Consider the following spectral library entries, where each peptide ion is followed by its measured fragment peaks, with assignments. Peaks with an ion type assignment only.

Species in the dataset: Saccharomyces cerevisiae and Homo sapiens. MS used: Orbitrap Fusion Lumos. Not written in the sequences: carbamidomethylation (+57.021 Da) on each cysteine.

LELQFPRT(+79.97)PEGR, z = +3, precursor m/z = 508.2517
productMz 175.119, ab 10, ann y1; productMz 215.140, ab 86, ann a2; productMz 232.141, ab 32, ann y2; productMz 242.151, ab 20, ann int. LQ; productMz 243.135, ab 74, ann b2; productMz 356.219, ab 7, ann b3
productMz 397.718, ab 16, ann y7-H3PO4^2; productMz 446.707, ab 25, ann y7^2; productMz 458.238, ab 57, ann y4; productMz 471.253, ab 30, ann y8-H3PO4^2; productMz 520.241, ab 29, ann y8^2; productMz 535.283, ab 17, ann y9-H3PO4^2
productMz 535.784, ab 18, ann y9-H3PO4^2 isotope; productMz 575.267, ab 8, ann y9-H2O^2; productMz 575.760, ab 17, ann y9-NH3^2; productMz 591.826, ab 100, ann y10-H3PO4^2; productMz 640.814, ab 61, ann y10^2; productMz 656.346, ab 62, ann y11-H3PO4^2
productMz 696.329, ab 14, ann y11-H2O^2; productMz 705.335, ab 21, ann y11^2
How sure: 99%

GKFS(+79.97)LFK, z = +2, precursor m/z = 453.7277
productMz 120.081, ab 14, ann imm. F; productMz 129.103, ab 100, ann y1-H2O; productMz 130.087, ab 13, ann y1-NH3; productMz 147.113, ab 20, ann y1; productMz 169.098, ab 7, ann b2-NH3; productMz 186.124, ab 14, ann b2
productMz 294.183, ab 10, ann y2; productMz 376.228, ab 5, ann y6-H3PO4^2; productMz 404.742, ab 23, ann p-H3PO4^2; productMz 476.289, ab 10, ann y4-H3PO4; productMz 515.300, ab 9, ann b5-H3PO4; productMz 623.357, ab 81, ann y5-H3PO4
productMz 662.365, ab 11, ann b6-H3PO4
How sure: 99%